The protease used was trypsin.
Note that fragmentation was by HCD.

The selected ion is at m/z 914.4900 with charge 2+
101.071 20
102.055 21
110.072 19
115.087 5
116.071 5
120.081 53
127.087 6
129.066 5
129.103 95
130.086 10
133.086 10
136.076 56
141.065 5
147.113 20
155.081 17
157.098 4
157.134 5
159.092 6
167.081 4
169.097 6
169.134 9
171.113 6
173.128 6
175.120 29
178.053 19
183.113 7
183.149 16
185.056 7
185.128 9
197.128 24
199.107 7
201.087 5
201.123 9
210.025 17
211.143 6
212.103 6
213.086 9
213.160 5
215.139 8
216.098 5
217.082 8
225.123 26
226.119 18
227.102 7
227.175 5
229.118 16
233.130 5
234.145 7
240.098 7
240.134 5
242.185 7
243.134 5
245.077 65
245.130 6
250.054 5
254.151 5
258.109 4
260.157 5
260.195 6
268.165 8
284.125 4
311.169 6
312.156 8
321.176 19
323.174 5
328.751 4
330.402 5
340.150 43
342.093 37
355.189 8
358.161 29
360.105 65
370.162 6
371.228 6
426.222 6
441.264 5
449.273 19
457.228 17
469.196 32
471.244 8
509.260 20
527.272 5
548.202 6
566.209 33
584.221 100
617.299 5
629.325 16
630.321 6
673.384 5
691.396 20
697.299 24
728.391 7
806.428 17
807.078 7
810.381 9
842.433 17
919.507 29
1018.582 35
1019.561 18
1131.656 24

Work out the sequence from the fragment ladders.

Since the precursor at m/z 914.4900 has charge 2+, its neutral mass is 1826.965 Da.

y series | from C-terminus | start H2O + H+ (19.018):
y1 147.113: +128.095 = K
y2 234.145: +87.032 = S
y3 321.176: +87.031 = S
y4 449.273: +128.097 = K
y6 691.396: +242.123 = a gap (could be E + L/I, or K + N, in either order)
y7 806.428: +115.032 = D
y8 919.507: +113.079 = L/I
y9 1018.582: +99.075 = V
y10 1131.656: +113.074 = L/I
Step from the last y ion to MH+: 696.32 = a gap, left open

The b-ion series, read from the N-terminus, with a start of 1.007 (one proton):
b 225.123: +224.116 = a gap, left open
b 340.150: +115.027 = D
b 469.196: +129.046 = E
b 584.221: +115.025 = D
b 697.299: +113.078 = L/I
b 810.381: +113.082 = L/I

What the steps support is [gap 224.116]DEDLLVLD[gap 242.123]KSSK; they leave the rest open. Read L as L or I.

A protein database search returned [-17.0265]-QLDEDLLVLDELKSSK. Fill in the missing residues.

The gap of 224.116 is [-17.0265]-QL, calculated 224.116.
The gap of 242.123 is EL, calculated 242.127.
The peptide's calculated mass is 1826.951 Da.

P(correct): 90%
Peak labels:
* 101.071 = Imm-Q
* 102.055 = Imm-E
* 129.103 = y1-H2O
* 130.086 = y1-NH3
* 147.113 = y1
* 197.128 = a2
* 225.123 = b2
* 234.145 = y2
* 312.156 = a3
* 321.176 = y3
* 340.150 = b3
* 342.093 = int(DED-H2O)
* 358.161 = int(LDE)
* 360.105 = int(DED)
* 371.228 = int(ELK)
* 449.273 = y4
* 457.228 = int(VLDE)
* 469.196 = b4
* 471.244 = int(EDLL)
* 566.209 = b5-H2O
* 584.221 = b5
* 673.384 = y6-H2O
* 691.396 = y6
* 697.299 = b6
* 806.428 = y7
* 810.381 = b7
* 919.507 = y8
* 1018.582 = y9
* 1131.656 = y10